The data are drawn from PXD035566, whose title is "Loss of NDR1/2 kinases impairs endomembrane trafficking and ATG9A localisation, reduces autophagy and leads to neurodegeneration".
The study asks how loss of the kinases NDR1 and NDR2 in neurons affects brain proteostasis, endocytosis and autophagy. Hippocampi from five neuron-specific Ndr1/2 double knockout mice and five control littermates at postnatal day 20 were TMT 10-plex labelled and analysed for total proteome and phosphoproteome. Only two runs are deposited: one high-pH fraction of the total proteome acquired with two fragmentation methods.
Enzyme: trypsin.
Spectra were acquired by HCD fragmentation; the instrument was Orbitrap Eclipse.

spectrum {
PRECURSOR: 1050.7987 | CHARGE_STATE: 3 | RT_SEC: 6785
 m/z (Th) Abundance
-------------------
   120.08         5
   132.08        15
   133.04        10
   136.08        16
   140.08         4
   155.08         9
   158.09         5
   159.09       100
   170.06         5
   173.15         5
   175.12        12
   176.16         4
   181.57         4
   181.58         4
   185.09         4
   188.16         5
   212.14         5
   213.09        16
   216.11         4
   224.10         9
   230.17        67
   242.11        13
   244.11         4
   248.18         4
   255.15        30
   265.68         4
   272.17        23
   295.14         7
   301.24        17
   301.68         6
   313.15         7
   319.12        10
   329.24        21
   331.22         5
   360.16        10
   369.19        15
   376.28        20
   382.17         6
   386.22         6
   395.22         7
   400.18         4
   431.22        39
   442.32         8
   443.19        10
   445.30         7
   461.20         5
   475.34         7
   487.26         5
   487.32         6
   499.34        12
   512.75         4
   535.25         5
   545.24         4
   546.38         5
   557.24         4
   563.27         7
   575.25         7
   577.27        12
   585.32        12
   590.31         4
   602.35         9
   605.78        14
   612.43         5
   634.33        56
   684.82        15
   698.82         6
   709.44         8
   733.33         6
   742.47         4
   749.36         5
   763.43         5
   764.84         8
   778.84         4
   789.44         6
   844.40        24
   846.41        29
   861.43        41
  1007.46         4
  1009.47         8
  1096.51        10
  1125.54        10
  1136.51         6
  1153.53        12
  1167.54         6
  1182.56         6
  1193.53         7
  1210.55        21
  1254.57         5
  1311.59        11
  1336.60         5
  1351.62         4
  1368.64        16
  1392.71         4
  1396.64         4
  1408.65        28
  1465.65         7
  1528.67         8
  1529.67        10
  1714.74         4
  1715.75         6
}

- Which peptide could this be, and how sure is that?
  {"(+229.16)-TRDGSDYEGWC(+57.02)WPGSASYPDFTNPR": "almost certain"}

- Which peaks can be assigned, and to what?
  - 120.08: imm(F)
- 133.04: imm(C(cam))
- 136.08: imm(Y)
- 155.08: internal-PG
- 158.09: y1-17
- 159.09: imm(W)
- 175.12: y1
- 185.09: internal-PD-28
- 213.09: internal-PD
- 216.11: internal-GW-28
- 224.10: internal-PGS-18
- 230.17: intact tag
- 242.11: internal-PGS
- 244.11: internal-GW
- 255.15: y2-17
- 272.17: y2
- 295.14: internal-TNP-18
- 301.68: b3^2
- 313.15: internal-TNP
- 331.22: b1
- 360.16: internal-PDF
- 369.19: y3-17
- 386.22: y3
- 400.18: internal-PGSAS
- 431.22: b6^2
- 461.20: internal-PDFT
- 487.26: y4
- 487.32: b2
- 512.75: b7^2
- 575.25: internal-PDFTN
- 577.27: b8^2
- 585.32: b3-17
- 602.35: b3
- 605.78: b9^2
- 634.33: y5
- 698.82: b10^2
- 749.36: y6
- 778.84: b11^2
- 844.40: b6-17
- 846.41: y7
- 861.43: b6
- 1007.46: b7-17
- 1009.47: y8
- 1096.51: y9
- 1125.54: a8
- 1136.51: b8-17
- 1153.53: b8
- 1167.54: y10
- 1182.56: a9
- 1193.53: b9-17
- 1210.55: b9
- 1254.57: y11
- 1311.59: y12
- 1368.64: a10
- 1396.64: b10
- 1408.65: y13
Likely co-fragmented peptide: (+229.16)-VIGIEC(+57.02)SSISDYAVK(+229.16) (2+), giving y1 376.28, b2 442.32, y2 475.34, b3 499.34, y3 546.38, b4 612.43, y4 709.44